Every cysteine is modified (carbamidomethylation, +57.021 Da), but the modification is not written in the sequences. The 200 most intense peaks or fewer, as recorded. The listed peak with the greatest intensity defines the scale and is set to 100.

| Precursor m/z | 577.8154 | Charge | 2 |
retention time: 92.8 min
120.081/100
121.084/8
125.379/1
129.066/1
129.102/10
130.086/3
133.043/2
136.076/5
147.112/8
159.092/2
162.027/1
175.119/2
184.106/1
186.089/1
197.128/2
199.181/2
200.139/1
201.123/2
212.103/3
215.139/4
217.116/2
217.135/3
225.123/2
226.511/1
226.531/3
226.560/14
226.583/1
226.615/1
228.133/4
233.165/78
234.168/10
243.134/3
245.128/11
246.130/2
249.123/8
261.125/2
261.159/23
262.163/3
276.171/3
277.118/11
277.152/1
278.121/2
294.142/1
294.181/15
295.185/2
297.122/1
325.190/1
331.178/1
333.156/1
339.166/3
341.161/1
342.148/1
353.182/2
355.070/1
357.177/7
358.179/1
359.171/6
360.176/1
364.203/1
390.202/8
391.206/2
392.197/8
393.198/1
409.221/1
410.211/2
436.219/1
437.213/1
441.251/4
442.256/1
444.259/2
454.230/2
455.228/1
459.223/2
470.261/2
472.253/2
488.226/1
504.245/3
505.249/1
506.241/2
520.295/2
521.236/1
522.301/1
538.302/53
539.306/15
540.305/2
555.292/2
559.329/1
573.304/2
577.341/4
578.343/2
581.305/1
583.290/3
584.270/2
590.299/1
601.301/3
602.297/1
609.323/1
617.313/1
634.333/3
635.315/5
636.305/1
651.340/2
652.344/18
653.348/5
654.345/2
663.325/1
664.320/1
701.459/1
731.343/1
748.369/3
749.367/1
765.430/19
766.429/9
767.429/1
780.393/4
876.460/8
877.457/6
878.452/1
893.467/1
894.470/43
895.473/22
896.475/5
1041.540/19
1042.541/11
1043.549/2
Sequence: LFEINPFFK, probability 99%
Mods: none
Chemical formula: C59H83N11O13
Precursor error: -0.8 ppm
Protein match: Zn-dependent hydrolase, glyoxylase (Ferpe_0601, H9UB38)
Species: Fervidobacterium pennivorans
Stretches of unproven order: none
Fragment annotation:
120.081,F immonium
233.165,a2
538.302,y4
894.470,y7
261.159,b2
895.473,y7 isotope
1041.540,y8
765.430,y6
652.344,y5
539.306,y4 isotope
294.181,y2
1042.541,y8 isotope
245.128,internal-PF
277.118,internal-FE
129.102,y1-H2O
234.168,a2 isotope
766.429,y6 isotope
249.123,internal-FE-CO
390.202,b3
876.460,y7-H2O
121.084,F immonium isotope
147.112,y1
392.197,internal-PFF
357.177,internal-EIN
359.171,internal-NPF
877.457,y7-H2O isotope
635.315,y5-NH3
896.475,y7 2nd isotope
653.348,y5 isotope
215.139,internal-EI-CO
228.133,internal-IN
441.251,y3
217.135,internal-PF-CO
339.166,internal-EIN-H2O
130.086,y1-NH3
212.103,internal-NP
243.134,internal-EI
276.171,y2-H2O
262.163,b2 isotope
504.245,internal-FEIN
1043.549,y8 2nd isotope
454.230,internal-EINP
472.253,internal-INPF
506.241,internal-NPFF
295.185,y2 isotope
278.121,internal-FE isotope
246.130,internal-PF isotope
225.123,internal-EI-H2O
391.206,b3 isotope
540.305,y4 2nd isotope
654.345,y5 2nd isotope
442.256,y3 isotope
360.176,internal-NPF isotope
767.429,y6 2nd isotope
393.198,internal-PFF isotope
358.179,internal-EIN isotope
200.139,internal-IN-CO
505.249,internal-FEIN isotope
184.106,internal-NP-CO
277.152,y2-NH3

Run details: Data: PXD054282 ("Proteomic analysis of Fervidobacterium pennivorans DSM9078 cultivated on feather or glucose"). Species sampled: Fervidobacterium pennivorans DSM 9078. Recorded for this sample: strain: DSM 9078; genome: CP003260. Proteolytic enzyme: trypsin. Acquired on Orbitrap Exploris 480.